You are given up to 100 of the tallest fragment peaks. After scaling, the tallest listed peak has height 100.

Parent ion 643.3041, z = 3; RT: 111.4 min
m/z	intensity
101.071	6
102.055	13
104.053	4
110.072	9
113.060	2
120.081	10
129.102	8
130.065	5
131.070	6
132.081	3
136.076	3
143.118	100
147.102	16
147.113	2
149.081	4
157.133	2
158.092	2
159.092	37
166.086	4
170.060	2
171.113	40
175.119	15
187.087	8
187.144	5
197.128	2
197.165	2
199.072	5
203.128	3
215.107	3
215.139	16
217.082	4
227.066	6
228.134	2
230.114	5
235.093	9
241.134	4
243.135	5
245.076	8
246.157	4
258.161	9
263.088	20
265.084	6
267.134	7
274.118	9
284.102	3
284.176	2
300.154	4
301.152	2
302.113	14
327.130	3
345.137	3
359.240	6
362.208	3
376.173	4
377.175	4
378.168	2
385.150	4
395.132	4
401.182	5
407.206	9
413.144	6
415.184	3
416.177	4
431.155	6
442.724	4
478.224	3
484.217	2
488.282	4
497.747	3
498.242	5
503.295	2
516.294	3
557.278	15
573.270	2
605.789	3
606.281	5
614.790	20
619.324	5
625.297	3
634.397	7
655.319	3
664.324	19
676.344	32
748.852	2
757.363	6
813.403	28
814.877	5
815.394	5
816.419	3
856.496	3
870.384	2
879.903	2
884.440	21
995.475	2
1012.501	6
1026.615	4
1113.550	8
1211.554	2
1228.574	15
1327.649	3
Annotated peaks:
175.119  y(1)
246.157  y(2)
359.240  y(3)
488.282  y(4)
619.324  y(5)
676.344  y(6)
813.403  y(7)
407.206  y(7)++
884.440  y(8)
442.724  y(8)++
1012.501  y(9)
1113.550  y(10)
557.278  y(10)++
1228.574  y(11)
614.790  y(11)++
1327.649  y(12)
664.324  y(12)++
757.363  y(13)++
814.877  y(14)++
171.113  b(2)
300.154  b(3)
415.184  b(4)
158.092  y(1)-NH3
995.475  y(9)-NH3
497.747  y(9)-H2O++
498.242  y(9)-NH3++
1211.554  y(11)-NH3
605.789  y(11)-H2O++
606.281  y(11)-NH3++
655.319  y(12)-H2O++
748.852  y(13)-NH3++
143.118  a(2)
199.072  internal-DT-H2O
215.139  internal-LE-CO
217.082  internal-DT
227.066  internal-ED-H2O
230.114  internal-TQ
243.135  internal-LE
245.076  internal-ED
274.118  internal-DW-CO
301.152  internal-TQA
302.113  internal-DW
401.182  internal-DWV
413.144  internal-EDW-H2O
416.177  internal-DTQA
431.155  internal-EDW
101.071  imm Q
102.055  imm E
104.053  imm M
110.072  imm H
159.092  imm W
Shortlist:
- GLEDWVDTQAHGMELAR	very strong
PTMs: none | Chemical formula: C82H126N24O28S | Calculated monoisotopic mass: 1926.8894 Da | Cleavages seen: 15 of 16 | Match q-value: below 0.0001 | Observed mass: 1926.890 Da

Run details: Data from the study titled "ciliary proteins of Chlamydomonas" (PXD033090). The sample under study is from Chlamydomonas reinhardtii. The digest was prepared with trypsin. Note that the data were acquired on Q Exactive HF with HCD fragmentation.